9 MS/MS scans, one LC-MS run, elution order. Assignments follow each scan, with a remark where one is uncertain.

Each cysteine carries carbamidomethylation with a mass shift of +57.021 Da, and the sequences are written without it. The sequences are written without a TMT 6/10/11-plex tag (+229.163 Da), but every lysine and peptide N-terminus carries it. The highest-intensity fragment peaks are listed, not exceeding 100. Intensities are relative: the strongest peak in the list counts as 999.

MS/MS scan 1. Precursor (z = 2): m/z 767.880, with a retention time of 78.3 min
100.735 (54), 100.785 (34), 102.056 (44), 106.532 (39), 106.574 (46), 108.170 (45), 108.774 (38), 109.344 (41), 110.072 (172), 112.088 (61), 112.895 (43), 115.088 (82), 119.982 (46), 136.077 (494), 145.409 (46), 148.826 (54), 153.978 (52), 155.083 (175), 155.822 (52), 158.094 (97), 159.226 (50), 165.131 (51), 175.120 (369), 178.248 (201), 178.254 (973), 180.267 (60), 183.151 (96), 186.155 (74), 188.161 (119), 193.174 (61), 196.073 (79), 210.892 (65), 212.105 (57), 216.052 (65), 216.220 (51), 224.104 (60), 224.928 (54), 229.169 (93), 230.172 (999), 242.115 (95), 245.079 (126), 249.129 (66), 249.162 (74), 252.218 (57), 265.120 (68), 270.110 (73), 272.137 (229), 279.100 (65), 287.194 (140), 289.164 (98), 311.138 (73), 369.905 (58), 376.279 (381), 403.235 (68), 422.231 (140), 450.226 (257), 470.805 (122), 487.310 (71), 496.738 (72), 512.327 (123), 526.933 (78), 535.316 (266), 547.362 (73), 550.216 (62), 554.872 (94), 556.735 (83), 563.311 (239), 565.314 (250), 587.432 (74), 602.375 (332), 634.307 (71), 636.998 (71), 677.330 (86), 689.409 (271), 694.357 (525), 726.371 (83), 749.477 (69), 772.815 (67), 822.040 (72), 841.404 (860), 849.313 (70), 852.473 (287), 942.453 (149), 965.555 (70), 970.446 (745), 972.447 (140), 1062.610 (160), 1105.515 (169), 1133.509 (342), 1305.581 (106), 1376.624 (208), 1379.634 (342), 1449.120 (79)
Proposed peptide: GM(+31.99)IYDEYINR
Reliability: 90%
Alternatives: none
PTMs: dioxidation on M2
Chemical formula: C64[13C]4H104N15[15N]O22S
Intensity explained: 47%
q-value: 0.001
Peak labels:
y1	175.120
y2	289.164
y4	565.314
y5	694.357
y7	972.447
b1	287.194
b2	450.226
b3	563.311
b4	726.371
b5	841.404
b6	970.446
b7	1133.509
y1-NH3	158.094
y2-NH3	272.137
y5-NH3	677.330
a2	422.231
a3	535.316
a6	942.453
a7	1105.515
Imm-E	102.056
Imm-R-NH3	112.088
Imm-Y	136.077
intact tag	230.172

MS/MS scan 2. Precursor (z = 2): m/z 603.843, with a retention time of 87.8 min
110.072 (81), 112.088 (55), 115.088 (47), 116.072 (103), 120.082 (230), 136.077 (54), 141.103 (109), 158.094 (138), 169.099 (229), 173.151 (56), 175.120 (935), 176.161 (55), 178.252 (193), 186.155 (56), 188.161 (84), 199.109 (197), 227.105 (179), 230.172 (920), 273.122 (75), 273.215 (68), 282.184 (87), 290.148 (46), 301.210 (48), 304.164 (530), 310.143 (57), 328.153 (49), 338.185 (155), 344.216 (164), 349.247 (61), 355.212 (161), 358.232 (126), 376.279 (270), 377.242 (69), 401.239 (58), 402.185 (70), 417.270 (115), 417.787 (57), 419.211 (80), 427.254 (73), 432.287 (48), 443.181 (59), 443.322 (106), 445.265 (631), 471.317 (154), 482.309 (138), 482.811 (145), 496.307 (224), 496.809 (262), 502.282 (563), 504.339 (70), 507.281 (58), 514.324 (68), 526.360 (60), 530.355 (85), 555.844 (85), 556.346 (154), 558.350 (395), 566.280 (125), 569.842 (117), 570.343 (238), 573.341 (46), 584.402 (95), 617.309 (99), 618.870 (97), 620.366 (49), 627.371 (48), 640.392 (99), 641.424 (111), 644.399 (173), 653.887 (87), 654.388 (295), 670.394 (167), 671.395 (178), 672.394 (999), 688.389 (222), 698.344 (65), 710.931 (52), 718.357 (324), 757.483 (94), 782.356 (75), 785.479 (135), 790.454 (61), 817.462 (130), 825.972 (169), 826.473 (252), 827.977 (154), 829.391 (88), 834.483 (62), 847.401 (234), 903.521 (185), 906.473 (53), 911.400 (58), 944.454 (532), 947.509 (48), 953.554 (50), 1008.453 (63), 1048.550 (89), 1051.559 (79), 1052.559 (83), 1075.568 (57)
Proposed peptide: AGILGFDER
Reliability: 99%
Alternatives: none
PTMs: only the fixed ones
Chemical formula: C51[13C]4H88N13[15N]O16
Intensity explained: 26%
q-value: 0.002
Specificity: one end was not made by the enzyme
Peak labels:
y1	175.120
y2	304.164
y8	906.473
b1	301.210
b2	358.232
b3	471.317
b4	584.402
b5	641.424
b7	903.521
y1-NH3	158.094
y6-H2O	718.357
a1	273.215
a3	443.322
Imm-R-NH3	112.088
Imm-F	120.082
intact tag	230.172

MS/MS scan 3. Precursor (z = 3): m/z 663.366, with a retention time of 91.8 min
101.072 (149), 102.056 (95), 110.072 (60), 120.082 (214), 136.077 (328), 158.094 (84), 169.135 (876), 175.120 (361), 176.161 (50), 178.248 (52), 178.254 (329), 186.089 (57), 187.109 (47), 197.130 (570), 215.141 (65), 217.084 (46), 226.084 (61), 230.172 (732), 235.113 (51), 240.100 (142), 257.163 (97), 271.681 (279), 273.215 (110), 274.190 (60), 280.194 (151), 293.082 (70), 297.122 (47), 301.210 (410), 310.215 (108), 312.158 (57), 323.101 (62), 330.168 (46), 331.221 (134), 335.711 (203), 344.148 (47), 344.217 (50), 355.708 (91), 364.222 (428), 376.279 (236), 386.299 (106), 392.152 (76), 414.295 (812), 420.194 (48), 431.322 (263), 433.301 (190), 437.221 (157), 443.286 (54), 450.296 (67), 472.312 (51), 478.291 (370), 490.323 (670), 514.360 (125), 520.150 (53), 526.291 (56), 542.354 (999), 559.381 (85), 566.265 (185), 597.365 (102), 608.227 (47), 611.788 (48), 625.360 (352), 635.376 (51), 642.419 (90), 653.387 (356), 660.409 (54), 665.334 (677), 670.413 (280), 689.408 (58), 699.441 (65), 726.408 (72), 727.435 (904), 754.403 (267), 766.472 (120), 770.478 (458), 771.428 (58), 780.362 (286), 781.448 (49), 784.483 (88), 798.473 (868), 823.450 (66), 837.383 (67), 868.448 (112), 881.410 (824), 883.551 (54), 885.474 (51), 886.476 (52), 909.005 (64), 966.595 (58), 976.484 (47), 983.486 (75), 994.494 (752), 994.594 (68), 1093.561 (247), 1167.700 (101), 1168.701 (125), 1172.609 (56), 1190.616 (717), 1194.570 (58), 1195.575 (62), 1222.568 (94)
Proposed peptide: ALQQGAPVITDVEM(+31.99)VR
Reliability: 90%
Alternatives: none
PTMs: dioxidation on M14
Chemical formula: C82[13C]4H147N22[15N]O28S
Intensity explained: 67%
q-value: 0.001
Peak labels:
y1	175.120
y2	274.190
y3	437.221
y4	566.265
y5	665.334
y6	780.362
y7	881.410
y8	994.494
y9	1093.561
y10	1190.616
b1	301.210
b2	414.295
b3	542.354
b4	670.413
b5	727.435
b6	798.473
b8	994.594
y1-NH3	158.094
y2-NH3	257.163
y3-NH3	420.194
y8-H2O	976.484
y10-H2O	1172.609
b4-NH3	653.387
b6-NH3	781.448
a1	273.215
a2	386.299
a3	514.360
a4	642.419
a5	699.441
a6	770.478
a8	966.595
int PV-CO	169.135
int QG	186.089
int PV	197.130
int IT	215.141
int TD	217.084
int EM(+31.99)	293.082
int PVI	310.215
int ITD-H2O	312.158
int ITD	330.168
int DVE	344.148
int VEM(+31.99)	392.152
int PVITD	526.291
int PVITDV	625.360
Imm-Q	101.072
Imm-E	102.056
intact tag	230.172

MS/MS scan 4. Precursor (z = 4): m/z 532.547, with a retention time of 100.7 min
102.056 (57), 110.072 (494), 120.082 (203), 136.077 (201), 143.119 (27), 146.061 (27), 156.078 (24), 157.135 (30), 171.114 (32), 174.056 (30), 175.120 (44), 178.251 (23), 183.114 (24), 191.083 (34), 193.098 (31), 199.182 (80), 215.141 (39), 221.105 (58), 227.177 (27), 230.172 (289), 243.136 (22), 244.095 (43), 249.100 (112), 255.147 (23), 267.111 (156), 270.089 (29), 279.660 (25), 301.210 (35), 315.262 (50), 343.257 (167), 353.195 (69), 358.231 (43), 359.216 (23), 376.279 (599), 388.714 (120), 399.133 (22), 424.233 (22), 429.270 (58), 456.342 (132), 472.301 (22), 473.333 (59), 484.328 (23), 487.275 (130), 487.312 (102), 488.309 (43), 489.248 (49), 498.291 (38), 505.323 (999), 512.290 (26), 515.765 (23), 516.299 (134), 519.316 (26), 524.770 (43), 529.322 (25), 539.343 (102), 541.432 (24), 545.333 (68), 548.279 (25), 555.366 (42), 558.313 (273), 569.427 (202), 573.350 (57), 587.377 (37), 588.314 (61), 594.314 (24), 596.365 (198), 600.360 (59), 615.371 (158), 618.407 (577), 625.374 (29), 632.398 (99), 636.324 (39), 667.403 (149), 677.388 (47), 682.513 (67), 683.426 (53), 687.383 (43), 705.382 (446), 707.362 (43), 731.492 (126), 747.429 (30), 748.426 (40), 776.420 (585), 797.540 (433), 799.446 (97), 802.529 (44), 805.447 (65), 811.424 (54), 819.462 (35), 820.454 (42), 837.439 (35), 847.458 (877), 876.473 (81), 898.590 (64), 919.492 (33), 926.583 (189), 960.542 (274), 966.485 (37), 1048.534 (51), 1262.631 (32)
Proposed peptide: AQSVW(+3.99)NEVDVVAGYK
Reliability: 90%
Alternatives: none
PTMs: oxidation to kynurenine on W5
Chemical formula: C90[13C]8H153N21[15N]2O29
Intensity explained: 20%
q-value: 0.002
Peak labels:
y1	376.279
y2	539.343
y3	596.365
y4	667.403
b1	301.210
b2	429.270
b3	516.299
b4	615.371
b5	805.447
b6	919.492
b7	1048.534
b9	1262.631
b3-H2O	498.291
a3	488.309
a4	587.377
Imm-E	102.056
Imm-Y	136.077
intact tag	230.172

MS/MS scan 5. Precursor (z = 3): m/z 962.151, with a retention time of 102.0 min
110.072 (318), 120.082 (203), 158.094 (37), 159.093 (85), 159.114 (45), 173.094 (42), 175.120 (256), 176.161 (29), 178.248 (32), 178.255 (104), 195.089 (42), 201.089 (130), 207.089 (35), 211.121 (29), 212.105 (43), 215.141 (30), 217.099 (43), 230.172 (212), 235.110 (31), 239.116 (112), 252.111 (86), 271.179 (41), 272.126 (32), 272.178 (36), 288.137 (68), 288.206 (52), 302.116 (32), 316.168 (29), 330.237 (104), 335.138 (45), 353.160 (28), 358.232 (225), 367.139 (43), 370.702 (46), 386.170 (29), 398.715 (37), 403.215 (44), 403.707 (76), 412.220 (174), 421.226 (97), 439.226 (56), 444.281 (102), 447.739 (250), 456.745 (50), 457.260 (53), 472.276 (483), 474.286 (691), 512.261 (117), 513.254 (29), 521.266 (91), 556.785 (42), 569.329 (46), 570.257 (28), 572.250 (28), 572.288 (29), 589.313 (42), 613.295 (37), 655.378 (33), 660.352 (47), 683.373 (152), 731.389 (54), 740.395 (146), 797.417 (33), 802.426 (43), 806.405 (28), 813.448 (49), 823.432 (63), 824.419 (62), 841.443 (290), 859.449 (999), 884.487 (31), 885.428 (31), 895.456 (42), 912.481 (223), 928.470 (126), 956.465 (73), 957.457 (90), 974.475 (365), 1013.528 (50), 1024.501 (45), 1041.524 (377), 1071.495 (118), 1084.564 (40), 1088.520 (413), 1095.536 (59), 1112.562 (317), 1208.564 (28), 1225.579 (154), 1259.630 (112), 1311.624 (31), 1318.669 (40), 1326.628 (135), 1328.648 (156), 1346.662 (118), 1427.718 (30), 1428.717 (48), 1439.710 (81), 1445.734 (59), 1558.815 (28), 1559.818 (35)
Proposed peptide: QNPNGTAEAFSVLTHNN(+0.98)GAAADWLR
Reliability: 99%
Alternatives: none
PTMs: deamidation on N17
Chemical formula: C122[13C]4H191N36[15N]O41
Intensity explained: 83%
Peak labels:
y1	175.120
y2	288.206
y3	474.286
y4	589.313
y5	660.352
y6	731.389
y7	802.426
y8	859.449
y9	974.475
y10	1088.520
y11	1225.579
y11++	613.295
y12	1326.628
y13	1439.710
b1	358.232
b2	472.276
b3	569.329
b4	683.373
b5	740.395
b6	841.443
b7	912.481
b8	1041.524
b9	1112.562
b10	1259.630
b11	1346.662
b12	1445.734
b13	1558.815
y1-NH3	158.094
y2-NH3	271.179
y3-NH3	457.260
y4-NH3	572.288
y8-H2O++	421.226
y9-NH3	957.457
y10-NH3	1071.495
y11-NH3	1208.564
b6-H2O	823.432
b6-NH3	824.419
b7-NH3	895.456
b8-NH3	1024.501
b9-NH3	1095.536
b11-H2O	1328.648
b12-H2O	1427.718
b12-NH3	1428.717
a1	330.237
a2	444.281
a4	655.378
a6	813.448
a7	884.487
a8	1013.528
a9	1084.564
a11	1318.669
int TA	173.094
int AE	201.089
int TH-CO	211.121
int NP	212.105
int LT	215.141
int FS-H2O	217.099
int FS	235.110
int TH	239.116
int HN	252.111
int AEA	272.126
int DW	302.116
int THN	353.160
int HNN(+0.98)	367.139
int PNGTAE	570.257
Imm-H	110.072
Imm-F	120.082
Imm-W	159.093
intact tag	230.172
b13 iso1	1559.818

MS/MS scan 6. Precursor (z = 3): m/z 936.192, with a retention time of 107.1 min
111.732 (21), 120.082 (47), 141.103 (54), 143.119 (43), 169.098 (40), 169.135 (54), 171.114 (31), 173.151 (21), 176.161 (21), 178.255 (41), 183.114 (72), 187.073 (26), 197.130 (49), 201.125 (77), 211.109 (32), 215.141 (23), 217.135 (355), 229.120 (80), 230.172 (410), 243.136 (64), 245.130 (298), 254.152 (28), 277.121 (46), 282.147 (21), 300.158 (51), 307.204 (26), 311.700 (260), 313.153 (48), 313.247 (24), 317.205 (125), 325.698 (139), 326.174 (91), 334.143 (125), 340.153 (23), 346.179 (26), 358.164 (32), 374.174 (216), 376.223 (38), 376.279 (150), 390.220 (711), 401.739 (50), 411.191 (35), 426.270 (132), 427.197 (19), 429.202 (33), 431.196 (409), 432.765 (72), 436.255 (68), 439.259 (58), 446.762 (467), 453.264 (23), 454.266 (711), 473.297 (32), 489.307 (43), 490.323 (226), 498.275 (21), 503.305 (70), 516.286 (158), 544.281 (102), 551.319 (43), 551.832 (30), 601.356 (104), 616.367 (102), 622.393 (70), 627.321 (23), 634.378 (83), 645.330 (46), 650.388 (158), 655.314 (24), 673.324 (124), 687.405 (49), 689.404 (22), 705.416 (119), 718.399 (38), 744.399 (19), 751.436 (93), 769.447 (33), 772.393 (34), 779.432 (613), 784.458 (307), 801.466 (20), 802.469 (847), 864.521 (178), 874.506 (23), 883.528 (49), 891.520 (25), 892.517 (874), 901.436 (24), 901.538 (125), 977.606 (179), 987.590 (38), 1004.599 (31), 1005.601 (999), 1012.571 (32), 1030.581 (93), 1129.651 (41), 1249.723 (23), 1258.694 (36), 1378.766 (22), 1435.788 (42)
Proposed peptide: unassigned

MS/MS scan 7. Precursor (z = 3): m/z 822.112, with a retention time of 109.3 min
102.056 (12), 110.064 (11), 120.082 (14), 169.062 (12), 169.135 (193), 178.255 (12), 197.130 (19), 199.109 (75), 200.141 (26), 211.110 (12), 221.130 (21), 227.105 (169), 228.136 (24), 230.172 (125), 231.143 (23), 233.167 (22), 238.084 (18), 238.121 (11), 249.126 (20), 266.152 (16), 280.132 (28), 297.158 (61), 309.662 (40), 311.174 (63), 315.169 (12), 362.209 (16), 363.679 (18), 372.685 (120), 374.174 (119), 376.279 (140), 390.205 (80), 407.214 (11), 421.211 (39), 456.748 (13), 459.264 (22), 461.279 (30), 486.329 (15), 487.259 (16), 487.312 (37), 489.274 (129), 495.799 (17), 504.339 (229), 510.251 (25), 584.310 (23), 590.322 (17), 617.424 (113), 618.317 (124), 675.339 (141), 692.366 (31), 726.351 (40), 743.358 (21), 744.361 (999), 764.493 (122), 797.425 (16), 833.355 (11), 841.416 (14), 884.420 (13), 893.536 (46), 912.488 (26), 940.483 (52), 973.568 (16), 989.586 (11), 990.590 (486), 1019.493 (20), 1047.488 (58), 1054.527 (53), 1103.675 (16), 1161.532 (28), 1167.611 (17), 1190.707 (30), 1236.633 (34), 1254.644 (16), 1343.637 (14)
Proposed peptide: CVEGCP(+15.99)VNISIPEFIQK
Reliability: 75%
Alternatives: none
Peak labels:
y1	376.279
y2	504.339
y3	617.424
y4	764.493
y5	893.536
y6	990.590
y6++	495.799
y7	1103.675
y8	1190.707
b1	390.205
b2	489.274
b3	618.317
b4	675.339
b7	1047.488
b8	1161.532
y2-H2O	486.329
y2-NH3	487.312
y6-NH3	973.568
b10-H2O	1343.637
a1	362.209
a2	461.279
a3	590.322
a7	1019.493
int PE-CO	199.109
int NI-CO	200.141
int PE	227.105
int NI	228.136
int NIS-H2O	297.158
int NIS	315.169
int PEF	374.174
int IPEF	487.259
Imm-E	102.056
Imm-F	120.082
intact tag	230.172

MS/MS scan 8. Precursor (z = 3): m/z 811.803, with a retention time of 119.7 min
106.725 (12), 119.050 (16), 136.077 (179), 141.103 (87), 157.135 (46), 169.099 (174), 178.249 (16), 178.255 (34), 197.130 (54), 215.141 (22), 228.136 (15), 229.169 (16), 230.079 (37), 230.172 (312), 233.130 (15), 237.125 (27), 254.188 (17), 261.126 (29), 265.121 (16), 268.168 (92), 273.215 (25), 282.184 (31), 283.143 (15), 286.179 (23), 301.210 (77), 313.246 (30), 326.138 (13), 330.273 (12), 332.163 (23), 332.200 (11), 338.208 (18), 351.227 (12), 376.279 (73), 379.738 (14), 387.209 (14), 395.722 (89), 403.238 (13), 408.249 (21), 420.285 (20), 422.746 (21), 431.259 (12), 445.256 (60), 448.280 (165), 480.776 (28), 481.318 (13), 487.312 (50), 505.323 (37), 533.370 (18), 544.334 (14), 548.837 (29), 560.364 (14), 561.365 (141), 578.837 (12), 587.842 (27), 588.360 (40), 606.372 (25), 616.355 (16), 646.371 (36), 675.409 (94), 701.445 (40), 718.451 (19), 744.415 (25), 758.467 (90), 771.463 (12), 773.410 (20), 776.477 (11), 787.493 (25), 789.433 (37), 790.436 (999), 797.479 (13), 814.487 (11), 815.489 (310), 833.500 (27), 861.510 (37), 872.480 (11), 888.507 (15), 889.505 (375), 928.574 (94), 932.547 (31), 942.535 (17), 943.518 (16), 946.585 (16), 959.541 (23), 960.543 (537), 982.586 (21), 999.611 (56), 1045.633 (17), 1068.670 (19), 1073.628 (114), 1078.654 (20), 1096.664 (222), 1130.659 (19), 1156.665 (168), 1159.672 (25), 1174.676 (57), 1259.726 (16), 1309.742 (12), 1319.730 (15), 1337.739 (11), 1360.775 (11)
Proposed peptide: unidentified

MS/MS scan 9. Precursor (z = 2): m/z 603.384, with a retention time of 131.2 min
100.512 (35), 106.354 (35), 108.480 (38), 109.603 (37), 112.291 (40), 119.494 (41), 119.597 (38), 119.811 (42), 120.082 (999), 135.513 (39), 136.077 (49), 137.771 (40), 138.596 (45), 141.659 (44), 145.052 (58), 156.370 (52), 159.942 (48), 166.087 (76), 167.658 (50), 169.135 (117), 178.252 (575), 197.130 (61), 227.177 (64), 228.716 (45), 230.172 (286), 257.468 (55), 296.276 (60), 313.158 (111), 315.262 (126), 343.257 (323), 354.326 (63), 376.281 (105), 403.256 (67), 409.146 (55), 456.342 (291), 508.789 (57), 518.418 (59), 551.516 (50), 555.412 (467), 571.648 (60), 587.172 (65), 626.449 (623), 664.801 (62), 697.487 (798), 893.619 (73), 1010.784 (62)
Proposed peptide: IIVAAPVFF
Reliability: 99%
Alternatives: none
PTMs: only the fixed ones
Chemical formula: C59[13C]4H97N10[15N]O12
Intensity explained: 65%
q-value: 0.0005
Specificity: one end was not made by the enzyme
Peak labels:
y1	166.087
y2	313.158
b1	343.257
b2	456.342
b3	555.412
b4	626.449
b5	697.487
a1	315.262
int PV-CO	169.135
int PV	197.130
Imm-F	120.082
intact tag	230.172

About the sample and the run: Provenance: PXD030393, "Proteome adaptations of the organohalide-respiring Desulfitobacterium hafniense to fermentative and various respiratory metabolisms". The sample was prepared from Desulfitobacterium hafniense DCB-2. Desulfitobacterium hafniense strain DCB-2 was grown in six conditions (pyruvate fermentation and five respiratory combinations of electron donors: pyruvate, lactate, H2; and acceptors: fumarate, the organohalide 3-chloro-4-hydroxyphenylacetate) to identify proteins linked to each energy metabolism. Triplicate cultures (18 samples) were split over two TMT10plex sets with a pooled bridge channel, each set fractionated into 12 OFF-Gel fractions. Experimental condition: strain: DCB-2; material: cells; extract: OFF-Gel peptide fraction; fraction: 02. Proteins were subjected to digestion with trypsin. Data were collected with HCD fragmentation on Orbitrap Fusion Lumos.